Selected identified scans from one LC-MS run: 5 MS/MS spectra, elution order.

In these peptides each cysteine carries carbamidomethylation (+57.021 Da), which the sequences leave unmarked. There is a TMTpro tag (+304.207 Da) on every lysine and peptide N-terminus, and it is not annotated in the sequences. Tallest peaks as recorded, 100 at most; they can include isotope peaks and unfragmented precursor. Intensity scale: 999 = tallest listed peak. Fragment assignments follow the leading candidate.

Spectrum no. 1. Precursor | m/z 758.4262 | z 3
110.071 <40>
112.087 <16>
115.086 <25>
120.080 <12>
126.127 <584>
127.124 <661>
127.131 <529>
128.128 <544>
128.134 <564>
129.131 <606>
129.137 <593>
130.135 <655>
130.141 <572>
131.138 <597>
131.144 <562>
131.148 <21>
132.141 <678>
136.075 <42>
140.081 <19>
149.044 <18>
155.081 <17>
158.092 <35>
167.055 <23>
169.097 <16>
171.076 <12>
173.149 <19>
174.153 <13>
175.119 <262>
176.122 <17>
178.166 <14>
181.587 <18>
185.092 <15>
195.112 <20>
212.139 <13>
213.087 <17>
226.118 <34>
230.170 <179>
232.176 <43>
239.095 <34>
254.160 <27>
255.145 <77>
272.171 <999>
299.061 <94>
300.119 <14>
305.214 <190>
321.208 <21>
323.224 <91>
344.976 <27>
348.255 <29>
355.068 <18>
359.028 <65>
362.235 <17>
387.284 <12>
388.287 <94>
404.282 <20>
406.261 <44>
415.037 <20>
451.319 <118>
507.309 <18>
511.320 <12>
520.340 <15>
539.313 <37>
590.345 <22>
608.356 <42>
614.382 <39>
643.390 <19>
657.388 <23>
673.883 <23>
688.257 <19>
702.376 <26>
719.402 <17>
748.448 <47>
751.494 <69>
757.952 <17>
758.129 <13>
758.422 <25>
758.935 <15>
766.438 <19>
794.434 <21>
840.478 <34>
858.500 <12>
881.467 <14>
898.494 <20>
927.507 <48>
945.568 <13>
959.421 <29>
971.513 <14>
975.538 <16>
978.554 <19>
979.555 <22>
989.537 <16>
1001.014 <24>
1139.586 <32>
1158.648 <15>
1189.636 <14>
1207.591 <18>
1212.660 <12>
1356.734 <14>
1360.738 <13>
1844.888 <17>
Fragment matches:
| m/z | ion |
|---|---|
| 451.319 | y1+ |
| 614.382 | y2+ |
| 840.478 | y4+ |
| 927.507 | y5+ |
| 1139.586 | y7+ |
| 539.313 | b2+ |
| 702.376 | b3+ |
| 673.883 | b6++ |
| 348.255 | a1+ |
| 511.320 | a2+ |
| 758.422 | prec+++ |
| 136.075 | Y immonium |
| 305.214 | whole tag |
| 126.127 | reporter |
| 127.124 | reporter |
| 127.131 | reporter |
| 128.128 | reporter |
| 128.134 | reporter |
| 129.131 | reporter |
| 129.137 | reporter |
| 130.135 | reporter |
| 130.141 | reporter |
| 131.138 | reporter |
| 131.144 | reporter |
| 131.148 | reporter |
| 132.141 | reporter |
Top hit: AYYKPDSPEYK
Certainty: 0.90
Monoisotopic mass: 2272.2561 Da; Measured neutral mass: 2272.257 Da
Probably co-isolated: TTTWSKPTMQDDPR/3 at m/z 758.07, with y1+ 175.119, y2+ 272.171, b2+ 507.309, b3+ 608.356, b4+ 794.434, b5+ 881.467, y8+ 959.421

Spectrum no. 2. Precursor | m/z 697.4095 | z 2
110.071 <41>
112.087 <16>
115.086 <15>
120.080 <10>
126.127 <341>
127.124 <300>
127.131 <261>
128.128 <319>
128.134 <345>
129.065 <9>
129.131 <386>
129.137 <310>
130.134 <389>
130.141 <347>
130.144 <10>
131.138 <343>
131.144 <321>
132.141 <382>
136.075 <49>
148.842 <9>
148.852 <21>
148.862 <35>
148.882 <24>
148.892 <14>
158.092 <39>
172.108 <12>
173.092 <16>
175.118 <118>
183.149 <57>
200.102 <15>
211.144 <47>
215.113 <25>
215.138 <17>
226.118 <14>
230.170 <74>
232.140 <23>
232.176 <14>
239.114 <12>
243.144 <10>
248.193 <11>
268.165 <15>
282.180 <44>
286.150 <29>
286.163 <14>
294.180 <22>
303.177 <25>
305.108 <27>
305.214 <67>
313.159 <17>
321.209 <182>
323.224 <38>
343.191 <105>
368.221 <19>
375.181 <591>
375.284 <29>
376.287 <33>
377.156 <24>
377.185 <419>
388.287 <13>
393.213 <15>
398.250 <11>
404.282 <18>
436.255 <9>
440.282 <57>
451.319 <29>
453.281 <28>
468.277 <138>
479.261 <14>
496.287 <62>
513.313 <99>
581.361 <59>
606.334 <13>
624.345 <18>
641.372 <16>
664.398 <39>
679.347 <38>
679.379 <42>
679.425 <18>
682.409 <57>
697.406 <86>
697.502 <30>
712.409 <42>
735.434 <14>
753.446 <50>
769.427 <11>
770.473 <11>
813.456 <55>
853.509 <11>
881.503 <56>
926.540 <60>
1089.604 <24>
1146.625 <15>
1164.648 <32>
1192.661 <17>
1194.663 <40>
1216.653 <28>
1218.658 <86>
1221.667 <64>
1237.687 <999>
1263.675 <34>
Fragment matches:
| m/z | ion |
|---|---|
| 175.118 | y1+ |
| 232.140 | y2+ |
| 303.177 | y3+ |
| 513.313 | y5+ |
| 641.372 | y6+ |
| 712.409 | y7+ |
| 813.456 | y8+ |
| 926.540 | y9+ |
| 468.277 | b1+ |
| 581.361 | b2+ |
| 682.409 | b3+ |
| 753.446 | b4+ |
| 881.503 | b5+ |
| 158.092 | y1-NH3+ |
| 215.113 | y2-NH3+ |
| 286.150 | y3-NH3+ |
| 398.250 | y4-H2O+ |
| 496.287 | y5-NH3+ |
| 624.345 | y6-NH3+ |
| 664.398 | b3-H2O+ |
| 735.434 | b4-H2O+ |
| 440.282 | a1+ |
| 853.509 | a5+ |
| 697.406 | prec++ |
| 282.180 | int. PLA |
| 112.087 | R-NH3 immonium |
| 136.075 | Y immonium |
| 305.214 | whole tag |
| 126.127 | reporter |
| 127.124 | reporter |
| 127.131 | reporter |
| 128.128 | reporter |
| 128.134 | reporter |
| 129.131 | reporter |
| 129.137 | reporter |
| 130.134 | reporter |
| 130.141 | reporter |
| 130.144 | reporter |
| 131.138 | reporter |
| 131.144 | reporter |
| 132.141 | reporter |
Top hit: YITAQPLAGR
Certainty: 0.99
Monoisotopic mass: 1392.8050 Da; Measured neutral mass: 1392.804 Da

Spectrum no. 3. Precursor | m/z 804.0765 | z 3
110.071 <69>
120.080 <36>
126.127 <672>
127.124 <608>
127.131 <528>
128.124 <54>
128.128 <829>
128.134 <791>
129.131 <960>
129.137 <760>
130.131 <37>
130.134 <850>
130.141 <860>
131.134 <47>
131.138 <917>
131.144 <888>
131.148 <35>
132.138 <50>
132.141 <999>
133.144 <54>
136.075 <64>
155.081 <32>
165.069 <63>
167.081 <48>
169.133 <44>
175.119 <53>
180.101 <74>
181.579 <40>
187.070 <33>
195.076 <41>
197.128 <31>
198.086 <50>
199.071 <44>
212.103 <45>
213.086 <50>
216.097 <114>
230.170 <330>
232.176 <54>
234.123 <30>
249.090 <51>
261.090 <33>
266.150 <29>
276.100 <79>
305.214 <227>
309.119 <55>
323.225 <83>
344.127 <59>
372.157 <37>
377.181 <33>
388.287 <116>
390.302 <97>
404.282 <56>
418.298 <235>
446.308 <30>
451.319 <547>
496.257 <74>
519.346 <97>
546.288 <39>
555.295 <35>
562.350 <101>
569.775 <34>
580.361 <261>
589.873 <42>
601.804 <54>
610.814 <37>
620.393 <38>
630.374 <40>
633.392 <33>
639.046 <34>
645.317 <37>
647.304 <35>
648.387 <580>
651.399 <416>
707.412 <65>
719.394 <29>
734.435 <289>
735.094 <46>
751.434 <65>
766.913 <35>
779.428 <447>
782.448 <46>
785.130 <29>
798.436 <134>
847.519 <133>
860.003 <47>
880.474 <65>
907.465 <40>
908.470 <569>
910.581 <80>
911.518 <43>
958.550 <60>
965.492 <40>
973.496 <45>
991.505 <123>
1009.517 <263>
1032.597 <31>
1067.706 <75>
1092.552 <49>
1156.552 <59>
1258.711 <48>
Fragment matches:
| m/z | ion |
|---|---|
| 451.319 | y1+ |
| 580.361 | y2+ |
| 651.399 | y3+ |
| 798.436 | y4+ |
| 911.518 | y5+ |
| 418.298 | b1+ |
| 519.346 | b2+ |
| 648.387 | b3+ |
| 779.428 | b4+ |
| 908.470 | b5+ |
| 1009.517 | b6+ |
| 1156.552 | b7+ |
| 562.350 | y2-H2O+ |
| 633.392 | y3-H2O+ |
| 734.435 | y4-CH4SO+ |
| 847.519 | y5-CH4SO+ |
| 555.295 | y7-NH3++ |
| 630.374 | b3-H2O+ |
| 991.505 | b6-H2O+ |
| 1092.552 | b7-CH4SO+ |
| 390.302 | a1+ |
| 620.393 | a3+ |
| 751.434 | a4+ |
| 880.474 | a5+ |
| 198.086 | int. QS-H2O |
| 216.097 | int. QS |
| 249.090 | int. TM[Oxidation] |
| 261.090 | int. EM |
| 276.100 | int. M[Oxidation]Q |
| 305.214 | whole tag |
| 126.127 | reporter |
| 127.124 | reporter |
| 127.131 | reporter |
| 128.124 | reporter |
| 128.128 | reporter |
| 128.134 | reporter |
| 129.131 | reporter |
| 129.137 | reporter |
| 130.131 | reporter |
| 130.134 | reporter |
| 130.141 | reporter |
| 131.134 | reporter |
| 131.138 | reporter |
| 131.144 | reporter |
| 131.148 | reporter |
| 132.138 | reporter |
| 132.141 | reporter |
| 133.144 | reporter |
Top hit: LTEMETM[Oxidation]QSQLM[Oxidation]AEK
Certainty: 0.99
Monoisotopic mass: 2409.2087 Da; Measured neutral mass: 2409.208 Da

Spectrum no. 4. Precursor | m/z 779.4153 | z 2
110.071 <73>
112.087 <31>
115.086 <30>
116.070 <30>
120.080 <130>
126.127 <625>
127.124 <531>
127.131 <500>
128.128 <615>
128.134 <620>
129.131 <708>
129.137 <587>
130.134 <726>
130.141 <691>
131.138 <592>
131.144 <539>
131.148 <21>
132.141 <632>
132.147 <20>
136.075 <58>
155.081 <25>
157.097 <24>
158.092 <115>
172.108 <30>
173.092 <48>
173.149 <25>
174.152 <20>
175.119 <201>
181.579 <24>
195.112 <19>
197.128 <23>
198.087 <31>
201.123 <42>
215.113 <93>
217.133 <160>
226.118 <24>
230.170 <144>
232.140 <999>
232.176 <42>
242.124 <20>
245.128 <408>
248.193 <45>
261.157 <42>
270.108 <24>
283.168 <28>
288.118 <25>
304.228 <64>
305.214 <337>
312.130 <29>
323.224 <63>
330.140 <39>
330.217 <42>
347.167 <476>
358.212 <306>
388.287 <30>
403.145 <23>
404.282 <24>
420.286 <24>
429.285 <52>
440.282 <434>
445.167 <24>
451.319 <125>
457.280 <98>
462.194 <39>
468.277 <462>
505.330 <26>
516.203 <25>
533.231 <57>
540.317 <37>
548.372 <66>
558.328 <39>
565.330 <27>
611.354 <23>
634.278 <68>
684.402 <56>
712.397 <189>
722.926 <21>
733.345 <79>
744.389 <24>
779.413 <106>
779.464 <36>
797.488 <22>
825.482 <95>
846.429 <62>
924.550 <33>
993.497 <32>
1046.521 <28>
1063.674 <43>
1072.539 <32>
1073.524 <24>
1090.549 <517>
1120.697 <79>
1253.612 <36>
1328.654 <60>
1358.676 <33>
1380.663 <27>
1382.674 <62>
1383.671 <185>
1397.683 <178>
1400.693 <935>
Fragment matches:
| m/z | ion |
|---|---|
| 175.119 | y1+ |
| 232.140 | y2+ |
| 347.167 | y3+ |
| 462.194 | y4+ |
| 533.231 | y5+ |
| 634.278 | y6+ |
| 733.345 | y7+ |
| 846.429 | y8+ |
| 993.497 | y9+ |
| 1090.549 | y10+ |
| 468.277 | b1+ |
| 565.330 | b2+ |
| 712.397 | b3+ |
| 825.482 | b4+ |
| 924.550 | b5+ |
| 158.092 | y1-NH3+ |
| 215.113 | y2-NH3+ |
| 330.140 | y3-NH3+ |
| 445.167 | y4-NH3+ |
| 516.203 | y5-NH3+ |
| 1072.539 | y10-H2O+ |
| 1073.524 | y10-NH3+ |
| 440.282 | a1+ |
| 684.402 | a3+ |
| 797.488 | a4+ |
| 779.413 | prec++ |
| 155.081 | int. TA-H2O |
| 173.092 | int. TA |
| 201.123 | int. VT |
| 217.133 | int. PF-CO |
| 245.128 | int. PF |
| 261.157 | int. FI |
| 270.108 | int. TAD-H2O |
| 288.118 | int. TAD |
| 358.212 | int. PFI |
| 403.145 | int. TADD |
| 457.280 | int. PFIV |
| 558.328 | int. PFIVT |
| 112.087 | R-NH3 immonium |
| 120.080 | F immonium |
| 136.075 | Y immonium |
| 305.214 | whole tag |
| 126.127 | reporter |
| 127.124 | reporter |
| 127.131 | reporter |
| 128.128 | reporter |
| 128.134 | reporter |
| 129.131 | reporter |
| 129.137 | reporter |
| 130.134 | reporter |
| 130.141 | reporter |
| 131.138 | reporter |
| 131.144 | reporter |
| 131.148 | reporter |
| 132.141 | reporter |
| 132.147 | reporter |
Top hit: YPFIVTADDGR
Certainty: 0.99
Monoisotopic mass: 1556.8159 Da; Measured neutral mass: 1556.816 Da

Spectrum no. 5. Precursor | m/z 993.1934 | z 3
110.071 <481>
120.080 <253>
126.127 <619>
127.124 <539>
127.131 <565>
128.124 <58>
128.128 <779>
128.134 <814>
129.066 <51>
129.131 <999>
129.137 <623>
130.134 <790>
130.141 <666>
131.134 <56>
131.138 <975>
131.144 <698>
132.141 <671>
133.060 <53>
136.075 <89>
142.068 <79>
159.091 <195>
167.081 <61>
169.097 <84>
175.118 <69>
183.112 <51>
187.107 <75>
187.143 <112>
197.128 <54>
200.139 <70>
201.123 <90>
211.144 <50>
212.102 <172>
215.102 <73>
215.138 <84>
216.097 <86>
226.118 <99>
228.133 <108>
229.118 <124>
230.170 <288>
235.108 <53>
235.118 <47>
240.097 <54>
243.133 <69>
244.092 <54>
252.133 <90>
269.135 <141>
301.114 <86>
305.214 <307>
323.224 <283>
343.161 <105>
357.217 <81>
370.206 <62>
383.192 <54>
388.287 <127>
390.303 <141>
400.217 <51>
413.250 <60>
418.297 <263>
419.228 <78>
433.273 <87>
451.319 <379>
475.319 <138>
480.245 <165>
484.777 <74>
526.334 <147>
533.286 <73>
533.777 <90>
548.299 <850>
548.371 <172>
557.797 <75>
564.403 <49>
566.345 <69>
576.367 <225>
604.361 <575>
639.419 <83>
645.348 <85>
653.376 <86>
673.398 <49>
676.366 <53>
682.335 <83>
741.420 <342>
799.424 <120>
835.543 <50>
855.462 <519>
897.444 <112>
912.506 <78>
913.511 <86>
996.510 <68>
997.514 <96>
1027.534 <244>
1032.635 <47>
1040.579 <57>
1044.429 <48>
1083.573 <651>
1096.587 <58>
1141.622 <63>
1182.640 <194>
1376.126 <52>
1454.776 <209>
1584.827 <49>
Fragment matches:
| m/z | ion |
|---|---|
| 451.319 | y1+ |
| 566.345 | y2+ |
| 653.376 | y3+ |
| 897.444 | y5+ |
| 996.510 | y6+ |
| 433.273 | b1+ |
| 548.299 | b2+ |
| 645.348 | b3+ |
| 799.424 | b5+ |
| 912.506 | b6+ |
| 1027.534 | b7+ |
| 1454.776 | b11+ |
| 252.133 | int. PPG |
| 343.161 | int. NVE |
| 383.192 | int. PGID |
| 480.245 | int. PPGID |
| 159.091 | W immonium |
| 305.214 | whole tag |
| 126.127 | reporter |
| 127.124 | reporter |
| 127.131 | reporter |
| 128.124 | reporter |
| 128.128 | reporter |
| 128.134 | reporter |
| 129.131 | reporter |
| 129.137 | reporter |
| 130.134 | reporter |
| 130.141 | reporter |
| 131.134 | reporter |
| 131.138 | reporter |
| 131.144 | reporter |
| 132.141 | reporter |
| 913.511 | b6+ isotope |
Top hit: QDPPGIDLTNVEWLVVDESDK
Certainty: 0.99
Monoisotopic mass: 2976.5577 Da; Measured neutral mass: 2976.558 Da

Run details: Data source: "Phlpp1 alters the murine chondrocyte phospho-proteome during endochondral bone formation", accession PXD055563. Taxonomy: Mus musculus. Protease used: trypsin. The experiment used Orbitrap Fusion Lumos as its mass spectrometer.